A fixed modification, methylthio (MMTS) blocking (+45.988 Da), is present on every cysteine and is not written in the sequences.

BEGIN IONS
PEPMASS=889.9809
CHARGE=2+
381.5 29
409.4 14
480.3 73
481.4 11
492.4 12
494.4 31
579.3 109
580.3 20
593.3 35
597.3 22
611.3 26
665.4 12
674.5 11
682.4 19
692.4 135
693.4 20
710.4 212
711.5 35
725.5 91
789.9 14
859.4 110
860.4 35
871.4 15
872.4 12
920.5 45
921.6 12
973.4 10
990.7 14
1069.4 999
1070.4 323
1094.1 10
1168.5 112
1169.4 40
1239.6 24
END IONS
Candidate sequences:
  LSEPLAVPLPPEVICR - 0.90
Molecular formula: C80H135N19O22S2 | Theoretical neutral mass: 1777.9470 Da | Error: +0.1 ppm | Cleavages seen: 5 of 15 | Protein: Mesencephalic astrocyte-derived neurotrophic factor homolog (BEMITA_LOCUS3657, A0A9P0A6D9) | Residues whose order the peaks leave open: L1-E3, P4-L5, P8-L9, P10-R16
Assignments:
* 593.3 = b6-H2O+
* 611.3 = b6+
* 692.4 = b7-H2O+
* 693.4 = b7-H2O+ M+1
* 710.4 = b7+
* 711.5 = b7+ M+1
* 725.5 = y13++
* 859.4 = y7+
* 860.4 = y7+ M+1
* 920.5 = b9+
* 921.6 = b9+ M+1
* 1069.4 = y9+
* 1070.4 = y9+ M+1
* 1168.5 = y10+
* 1169.4 = y10+ M+1
* 1239.6 = y11+

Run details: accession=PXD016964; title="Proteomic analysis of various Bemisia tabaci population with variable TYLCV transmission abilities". Taxonomy: Bemisia tabaci. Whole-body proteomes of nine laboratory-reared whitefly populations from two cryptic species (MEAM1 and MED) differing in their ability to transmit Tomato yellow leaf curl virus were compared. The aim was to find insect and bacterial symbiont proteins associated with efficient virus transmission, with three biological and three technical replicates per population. Sample details: material: whole adult insects; medium: cotton seedlings. Digestion enzyme: trypsin. Acquisition instrument: LTQ Orbitrap Velos. Fragment m/z values are accurate only to about 0.5.